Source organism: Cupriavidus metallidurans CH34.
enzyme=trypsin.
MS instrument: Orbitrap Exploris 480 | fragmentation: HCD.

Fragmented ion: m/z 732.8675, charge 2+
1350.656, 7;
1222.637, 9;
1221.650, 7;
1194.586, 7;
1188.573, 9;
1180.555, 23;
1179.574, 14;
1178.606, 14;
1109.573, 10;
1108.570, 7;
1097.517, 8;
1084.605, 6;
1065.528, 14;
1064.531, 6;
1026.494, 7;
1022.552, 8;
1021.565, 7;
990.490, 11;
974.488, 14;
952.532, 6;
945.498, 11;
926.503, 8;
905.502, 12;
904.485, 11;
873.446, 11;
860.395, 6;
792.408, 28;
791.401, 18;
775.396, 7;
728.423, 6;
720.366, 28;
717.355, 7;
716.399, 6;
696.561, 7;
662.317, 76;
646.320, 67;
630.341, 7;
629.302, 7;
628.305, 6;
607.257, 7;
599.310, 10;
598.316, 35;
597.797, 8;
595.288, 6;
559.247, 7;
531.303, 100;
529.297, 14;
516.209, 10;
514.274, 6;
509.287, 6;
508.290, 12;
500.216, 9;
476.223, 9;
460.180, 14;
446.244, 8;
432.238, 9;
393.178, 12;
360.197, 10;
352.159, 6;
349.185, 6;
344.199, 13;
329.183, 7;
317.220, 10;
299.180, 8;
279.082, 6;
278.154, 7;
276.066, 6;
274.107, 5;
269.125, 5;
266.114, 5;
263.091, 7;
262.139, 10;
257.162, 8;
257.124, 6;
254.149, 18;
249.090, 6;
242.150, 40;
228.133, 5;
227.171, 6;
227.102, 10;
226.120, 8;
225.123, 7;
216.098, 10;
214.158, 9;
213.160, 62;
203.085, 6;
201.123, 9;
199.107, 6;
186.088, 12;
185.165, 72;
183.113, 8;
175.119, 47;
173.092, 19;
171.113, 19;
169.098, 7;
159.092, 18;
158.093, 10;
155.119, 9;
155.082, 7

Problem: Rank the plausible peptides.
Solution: LVMM(ox)TNIPGVMDK - probable

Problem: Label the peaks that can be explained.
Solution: a2 185.165; y6 646.320; b2 213.160; int. PGV 254.149; y9 974.488; b3 344.199; y3 393.178; y8 873.446; y2 262.139; y11-CH4SO 1188.573; int. PGVMD 500.216; int. TNI 329.183; y6-H2O 628.305